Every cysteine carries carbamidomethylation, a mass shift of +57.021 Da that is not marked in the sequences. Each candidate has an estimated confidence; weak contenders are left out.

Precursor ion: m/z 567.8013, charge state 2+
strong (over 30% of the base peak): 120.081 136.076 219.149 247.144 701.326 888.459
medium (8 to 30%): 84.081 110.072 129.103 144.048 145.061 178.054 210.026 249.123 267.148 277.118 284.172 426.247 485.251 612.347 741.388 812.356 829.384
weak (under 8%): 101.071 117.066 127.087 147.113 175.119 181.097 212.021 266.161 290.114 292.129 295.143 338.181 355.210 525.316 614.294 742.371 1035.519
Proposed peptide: VFFESVAAHK [very strong, 99%]
Elemental formula: C54H79N13O14; Error: +1.0 ppm; Explained intensity: 64%; Backbone bonds with an ion: 9 of 9; Source protein: Uncharacterized protein (LtaPh_2706400, A0A640KK59); Position in protein: 281-290; Species: Leishmania tarentolae; Residues whose order the peaks leave open: none
Peak identities: 120.08 -> immonium F, 219.15 -> a2, 888.46 -> y8, 247.14 -> b2, 612.35 -> y6, 741.39 -> y7, 284.17 -> y2, 129.10 -> y1-H2O, 267.15 -> y2-NH3, 110.07 -> immonium H, 426.25 -> y4, 84.08 -> immonium K-NH3, 277.12 -> int FE, 249.12 -> int FE-CO, 355.21 -> y3, 1035.52 -> y9, 525.32 -> y5, 295.14 -> int FF, 266.16 -> y2-H2O, 338.18 -> y3-NH3, 147.11 -> y1
Apparently also in the isolation window: GSYQSEFYR [z=2] - 145.06 -> b2, 175.12 -> y1, 485.25 -> y3, 614.29 -> y4, 701.33 -> y5, 829.38 -> y6

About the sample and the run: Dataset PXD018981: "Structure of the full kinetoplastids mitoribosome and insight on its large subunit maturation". The study's record names Leishmania tarentolae and Trypanosoma cruzi cruzi. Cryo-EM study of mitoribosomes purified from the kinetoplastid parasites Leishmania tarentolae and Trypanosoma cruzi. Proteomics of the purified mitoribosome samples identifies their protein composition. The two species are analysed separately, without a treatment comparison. The digestion used trypsin. Data were collected on Q Exactive.